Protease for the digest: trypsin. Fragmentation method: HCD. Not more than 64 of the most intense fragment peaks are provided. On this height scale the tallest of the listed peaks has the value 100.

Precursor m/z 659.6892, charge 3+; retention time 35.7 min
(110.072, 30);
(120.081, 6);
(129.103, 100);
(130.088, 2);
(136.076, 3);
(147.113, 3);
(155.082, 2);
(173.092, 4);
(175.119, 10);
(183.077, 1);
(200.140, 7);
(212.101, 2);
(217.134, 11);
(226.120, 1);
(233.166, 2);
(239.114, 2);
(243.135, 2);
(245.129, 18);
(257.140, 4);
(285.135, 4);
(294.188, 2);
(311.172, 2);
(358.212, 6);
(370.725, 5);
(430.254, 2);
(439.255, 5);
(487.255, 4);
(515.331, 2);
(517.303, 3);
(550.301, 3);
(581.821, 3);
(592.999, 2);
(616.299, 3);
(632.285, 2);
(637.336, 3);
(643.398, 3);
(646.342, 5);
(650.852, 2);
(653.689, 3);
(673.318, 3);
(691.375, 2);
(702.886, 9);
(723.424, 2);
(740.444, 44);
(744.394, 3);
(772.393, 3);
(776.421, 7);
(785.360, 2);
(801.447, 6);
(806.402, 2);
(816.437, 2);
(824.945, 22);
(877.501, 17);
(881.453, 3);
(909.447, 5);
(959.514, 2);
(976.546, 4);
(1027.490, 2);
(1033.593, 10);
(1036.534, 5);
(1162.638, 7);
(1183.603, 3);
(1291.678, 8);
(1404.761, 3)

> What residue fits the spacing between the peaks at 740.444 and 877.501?
That is a gap of 137.057, so it matches histidine (H) (residue mass 137.059).

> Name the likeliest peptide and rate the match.
EAKPFIEEGVHPQNLIR (99%)

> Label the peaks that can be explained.
imm(H) = 110.072, imm(F) = 120.081, a2 = 173.092, y1 = 175.119, b2-H2O = 183.077, int AK = 200.140, int PF-CO = 217.134, int PQ = 226.120, int IE = 243.135, int PF = 245.129, b3-H2O = 311.172, int PFI = 358.212, y6 2+ = 370.725, y7 2+ = 439.255, int PFIE = 487.255, y4 = 515.331, y9 2+ = 517.303, y14 3+ = 550.301, y10 2+ = 581.821, y15 3+ = 592.999, int PFIEE = 616.299, y11-H2O 2+ = 637.336, y11 2+ = 646.342, prec-H2O 3+ = 653.689, int PFIEEG = 673.318, y12 2+ = 702.886, y6 = 740.444, y13 2+ = 776.421, y14-NH3 2+ = 816.437, y14 2+ = 824.945, y7 = 877.501, y9 = 1033.593, y10 = 1162.638, y11 = 1291.678, y12 = 1404.761